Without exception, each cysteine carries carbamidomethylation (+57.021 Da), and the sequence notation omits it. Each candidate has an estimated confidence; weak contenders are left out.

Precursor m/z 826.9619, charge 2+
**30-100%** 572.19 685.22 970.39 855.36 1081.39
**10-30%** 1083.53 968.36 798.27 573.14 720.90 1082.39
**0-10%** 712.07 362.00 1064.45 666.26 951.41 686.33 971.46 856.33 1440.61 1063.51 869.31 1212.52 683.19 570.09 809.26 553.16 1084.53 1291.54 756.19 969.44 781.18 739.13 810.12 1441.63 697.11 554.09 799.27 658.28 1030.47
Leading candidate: IVGGNELN[Deamidated]GIIPISGAK 95%
Monoisotopic mass: 1651.9145 Da
Precursor error: -3.2 ppm
Explained intensity: 89%
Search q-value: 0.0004
Precursor neutral mass: 1651.909 Da
Residues the ladder does not order: I1-V2, G3-N5, G9-I10, P12-I13, S14-K17
Explained peaks: 572.19 = y(6), 685.22 = y(7), 970.39 = y(10), 855.36 = y(9), 1081.39 = b(11), 1083.53 = y(11), 968.36 = b(10), 798.27 = b(8) or y(8), 573.14 = y(6) isotope, 720.90 = y(15)++, 1082.39 = b(11) isotope, 362.00 = y(4), 1064.45 = b(11)-NH3, 666.26 = b(7)-NH3, 951.41 = b(10)-NH3, 686.33 = y(7) isotope, 971.46 = y(10) isotope, 856.33 = y(9) isotope, 1440.61 = y(15), 1063.51 = b(11)-H2O, 1212.52 = y(12), 683.19 = b(7), 570.09 = b(6), 553.16 = b(6)-NH3, 1084.53 = y(11) isotope, 1291.54 = b(13), 969.44 = b(10) isotope, 781.18 = b(8)-NH3, 1441.63 = y(15) isotope

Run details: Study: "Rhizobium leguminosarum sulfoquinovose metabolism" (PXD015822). Organism(s): Rhizobium cf. leguminosarum. Sample details: material: whole cell lysate; treatment: sulfoquinovose. The digestion used trypsin. Fragment spectra were generated by CID and measured on LTQ Orbitrap Elite. MS2 resolution: low (0.5 m/z tolerance).